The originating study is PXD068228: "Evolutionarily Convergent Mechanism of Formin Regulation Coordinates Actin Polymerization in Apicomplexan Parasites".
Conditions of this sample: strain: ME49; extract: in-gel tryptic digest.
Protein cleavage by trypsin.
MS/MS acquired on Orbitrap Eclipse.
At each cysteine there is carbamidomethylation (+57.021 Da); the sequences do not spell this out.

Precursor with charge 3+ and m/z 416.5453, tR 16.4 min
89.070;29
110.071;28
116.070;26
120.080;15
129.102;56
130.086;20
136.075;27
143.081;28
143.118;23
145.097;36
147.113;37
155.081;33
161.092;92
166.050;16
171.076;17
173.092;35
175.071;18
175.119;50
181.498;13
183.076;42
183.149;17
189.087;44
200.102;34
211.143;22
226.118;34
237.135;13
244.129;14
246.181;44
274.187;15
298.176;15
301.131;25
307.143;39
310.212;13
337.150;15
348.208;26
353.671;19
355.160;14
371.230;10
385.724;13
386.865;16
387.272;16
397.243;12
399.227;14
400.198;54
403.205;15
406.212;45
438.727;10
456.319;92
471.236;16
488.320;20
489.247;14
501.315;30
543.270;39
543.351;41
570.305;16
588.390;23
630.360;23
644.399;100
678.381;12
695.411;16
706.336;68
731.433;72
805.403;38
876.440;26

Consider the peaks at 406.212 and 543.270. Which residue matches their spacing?
It works out to 137.058, which fits histidine (H) (residue mass 137.059).

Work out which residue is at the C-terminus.
It is lysine (K).

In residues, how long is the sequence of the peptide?
It contains 11 residues.

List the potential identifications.
AQATAVYHVCK (0.99)

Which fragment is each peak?
y1 = 147.113, y2 = 307.143, y3 = 406.212, y4 = 543.270, y5 = 706.336, y5²⁺ = 353.671, y6 = 805.403, y6²⁺ = 403.205, y7 = 876.440, y7²⁺ = 438.727, y8²⁺ = 489.247, b2 = 200.102, y1-H2O = 129.102, y1-NH3 = 130.086, b2-NH3 = 183.076, b4-NH3 = 355.160, int(ATA-H2O) = 226.118, int(ATA) = 244.129, int(VYH) = 400.198, int(AVYH) = 471.236, imm. H = 110.071, imm. Y = 136.075

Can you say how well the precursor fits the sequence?
The mass error is +1.0 ppm, as the calculated m/z is 416.5449.

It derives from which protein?
Inosine-5'-monophosphate dehydrogenase (Q4VRV8), residues 326 to 336.

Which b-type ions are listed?
b2.

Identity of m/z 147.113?
That peak, m/z 147.113, is y1: the last residue (K), charge 1+.